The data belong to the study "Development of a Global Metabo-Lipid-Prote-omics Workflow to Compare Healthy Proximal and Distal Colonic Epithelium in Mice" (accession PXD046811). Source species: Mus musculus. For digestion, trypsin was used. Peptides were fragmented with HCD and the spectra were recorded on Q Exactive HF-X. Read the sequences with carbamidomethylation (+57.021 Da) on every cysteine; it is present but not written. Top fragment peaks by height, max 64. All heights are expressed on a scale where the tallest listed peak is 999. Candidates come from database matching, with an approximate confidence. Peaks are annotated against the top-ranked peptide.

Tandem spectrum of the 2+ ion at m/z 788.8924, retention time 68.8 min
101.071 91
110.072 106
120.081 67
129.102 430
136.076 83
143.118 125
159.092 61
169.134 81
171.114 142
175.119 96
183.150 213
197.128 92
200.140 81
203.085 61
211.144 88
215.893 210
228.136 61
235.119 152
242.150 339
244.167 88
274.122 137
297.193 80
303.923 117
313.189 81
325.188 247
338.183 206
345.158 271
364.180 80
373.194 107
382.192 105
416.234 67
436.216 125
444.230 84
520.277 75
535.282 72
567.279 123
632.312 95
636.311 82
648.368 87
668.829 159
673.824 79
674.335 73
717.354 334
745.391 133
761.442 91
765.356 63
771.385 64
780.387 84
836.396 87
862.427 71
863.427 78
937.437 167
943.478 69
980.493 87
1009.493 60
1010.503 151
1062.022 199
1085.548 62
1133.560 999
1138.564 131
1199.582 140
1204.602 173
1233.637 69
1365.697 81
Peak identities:
y1+ +R 175.119
y5+ 636.311
y6+ +E 765.356
y7+ +A 836.396
y8+ +T 937.437
y10+ +PV 1133.560
y10++ 567.279
y11+ +A 1204.602
b2+ +VA 171.114
b3+ +A 242.150
b4+ +M 373.194
b5+ +A 444.230
b11-H2O+ 980.493
a2+ 143.118
a5+ 416.234
p-NH3++ 780.387
int(AAM) 274.122
int(AAMA) 345.158
Q immonium 101.071
F immonium 120.081
Suggested sequence: VAAMAPVTAEGFQER
Confidence: 0.99
PTMs: none
Cleavages seen: 9 of 14
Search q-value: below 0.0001
Observed mass: 1575.770 Da